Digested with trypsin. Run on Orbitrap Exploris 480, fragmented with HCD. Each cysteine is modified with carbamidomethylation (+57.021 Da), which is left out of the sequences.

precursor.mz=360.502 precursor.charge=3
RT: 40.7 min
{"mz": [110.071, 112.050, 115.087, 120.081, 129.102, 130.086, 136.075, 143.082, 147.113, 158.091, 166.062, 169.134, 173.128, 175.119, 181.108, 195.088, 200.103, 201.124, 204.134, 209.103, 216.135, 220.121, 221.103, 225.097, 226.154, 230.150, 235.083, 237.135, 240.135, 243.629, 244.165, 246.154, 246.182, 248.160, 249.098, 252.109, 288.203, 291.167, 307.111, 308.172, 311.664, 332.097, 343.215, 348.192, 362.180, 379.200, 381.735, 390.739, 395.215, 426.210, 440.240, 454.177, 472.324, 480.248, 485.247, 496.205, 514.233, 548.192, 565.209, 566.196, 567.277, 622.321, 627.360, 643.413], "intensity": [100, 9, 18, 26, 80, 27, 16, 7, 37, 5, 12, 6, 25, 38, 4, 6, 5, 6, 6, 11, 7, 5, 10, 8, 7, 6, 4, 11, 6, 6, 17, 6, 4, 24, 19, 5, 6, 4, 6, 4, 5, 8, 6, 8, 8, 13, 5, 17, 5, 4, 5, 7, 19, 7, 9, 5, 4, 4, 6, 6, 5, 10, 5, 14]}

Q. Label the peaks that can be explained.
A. 147.113 -> y1, 248.160 -> y2, 379.200 -> y3, 480.248 -> y4, 567.277 -> y5, 426.210 -> y7^2, 129.102 -> y1-H2O, 130.086 -> y1-NH3, 230.150 -> y2-H2O, 110.071 -> immonium H, 120.081 -> immonium F

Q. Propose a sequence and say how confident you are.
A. NNHFSTMTK, 99%

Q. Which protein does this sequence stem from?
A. Ubiquitin carboxyl-terminal hydrolase MINDY-1 (Mindy1, Q76LS9), residues 317 to 325 (other genes whose proteins hold it: 1).

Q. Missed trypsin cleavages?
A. No missed cleavages.

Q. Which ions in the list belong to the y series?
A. y1, y2, y3, y4, y5 and y7.